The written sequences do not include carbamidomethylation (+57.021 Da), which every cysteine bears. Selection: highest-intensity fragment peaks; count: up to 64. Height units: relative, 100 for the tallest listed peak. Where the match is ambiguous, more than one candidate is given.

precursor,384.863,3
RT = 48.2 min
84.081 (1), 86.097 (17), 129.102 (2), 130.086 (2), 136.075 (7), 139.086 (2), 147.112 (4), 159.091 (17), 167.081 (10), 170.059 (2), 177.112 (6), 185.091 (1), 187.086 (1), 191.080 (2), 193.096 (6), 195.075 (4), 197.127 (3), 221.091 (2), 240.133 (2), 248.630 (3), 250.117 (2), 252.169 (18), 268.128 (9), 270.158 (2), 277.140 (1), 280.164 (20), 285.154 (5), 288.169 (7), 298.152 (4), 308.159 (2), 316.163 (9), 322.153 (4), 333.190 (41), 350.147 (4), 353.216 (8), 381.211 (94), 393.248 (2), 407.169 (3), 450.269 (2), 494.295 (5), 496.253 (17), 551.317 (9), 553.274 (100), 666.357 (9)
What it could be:
1. [Acetyl]-M[Oxidation]SPILGYWK | 95%
Mods: acetylation on the N-terminus and oxidation on M1
Molecular formula: C55H81N11O14S
Matched intensity: 55%
Backbone bonds with an ion: 5 of 8
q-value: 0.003
Protein match: Glutathione S-transferase class-mu 26 kDa isozyme (P08515)
Species: Schistosoma japonicum
Ion assignments: 84.081 (imm. K-NH3) | 86.097 (imm. L/I) | 129.102 (y1-H2O+) | 130.086 (y1-NH3+) | 136.075 (imm. Y) | 147.112 (y1+) | 159.091 (imm. W) | 167.081 (int(SP-H2O)) | 185.091 (int(SP)) | 193.096 (int(GY-CO)) | 221.091 (int(GY)) | 248.630 (y3++) | 277.140 (y4++) | 316.163 (y2-NH3+) | 322.153 (int(YW-CO)) | 333.190 (y2+) | 350.147 (int(YW)) | 407.169 (int(GYW)) | 496.253 (y3+) | 553.274 (y4+) | 666.357 (y5+)

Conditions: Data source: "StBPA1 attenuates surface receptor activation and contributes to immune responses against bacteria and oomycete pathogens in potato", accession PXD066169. The sample was prepared from Solanum tuberosum. Experimental condition: material: recombinant protein (GST-StBPA) in vitro kinase reaction; treatment: MBP-StBAK1 kinase domain. The protein sample was treated with trypsin for digestion. What were the spectra measured on? Q Exactive.